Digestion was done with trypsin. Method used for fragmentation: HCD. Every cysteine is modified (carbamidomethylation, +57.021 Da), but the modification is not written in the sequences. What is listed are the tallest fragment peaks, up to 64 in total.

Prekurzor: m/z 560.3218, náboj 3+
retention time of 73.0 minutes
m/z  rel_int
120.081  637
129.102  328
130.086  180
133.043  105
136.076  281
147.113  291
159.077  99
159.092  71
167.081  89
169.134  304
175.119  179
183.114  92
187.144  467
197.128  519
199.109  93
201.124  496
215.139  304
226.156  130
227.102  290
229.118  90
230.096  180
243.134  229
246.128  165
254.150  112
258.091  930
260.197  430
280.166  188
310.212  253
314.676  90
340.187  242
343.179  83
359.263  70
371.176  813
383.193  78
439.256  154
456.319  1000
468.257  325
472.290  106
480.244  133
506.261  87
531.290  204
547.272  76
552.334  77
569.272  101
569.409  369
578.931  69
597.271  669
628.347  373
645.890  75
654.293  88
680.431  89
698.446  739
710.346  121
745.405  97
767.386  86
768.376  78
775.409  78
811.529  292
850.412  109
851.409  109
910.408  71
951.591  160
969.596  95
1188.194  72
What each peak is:
147.113  y(1) +K
260.197  y(2) +I
359.263  y(3) +V
456.319  y(4) +P
569.409  y(5) +L
698.446  y(6) +E
811.529  y(7) +I
969.596  y(9) +GT
258.091  b(2) +PC
371.176  b(3) +I
597.271  b(5) +PE
129.102  y(1)-18
130.086  y(1)-17
680.431  y(6)-18
951.591  y(9)-18
645.890  y(12)-18^2
850.412  b(8)-18
230.096  a(2)
343.179  a(3)
569.272  a(5)
159.077  internal GT
169.134  internal PV-28
187.144  internal TI-28
197.128  internal PV
199.109  internal PE-28
215.139  internal TI
227.102  internal PE
243.134  internal EL
310.212  internal LPV
340.187  internal IPE
439.256  internal ELPV
133.043  imm(C(cam))
851.409  b(8)-18 isotope
Ranked matches: {"PCIPELGTIELPVIK": 0.99}
Modifications: only the fixed ones
Chemical formula: C77H131N17O22S
Calculated monoisotopic mass: 1677.9375 Da
Intensity explained: 68%
Precursor neutral mass: 1677.944 Da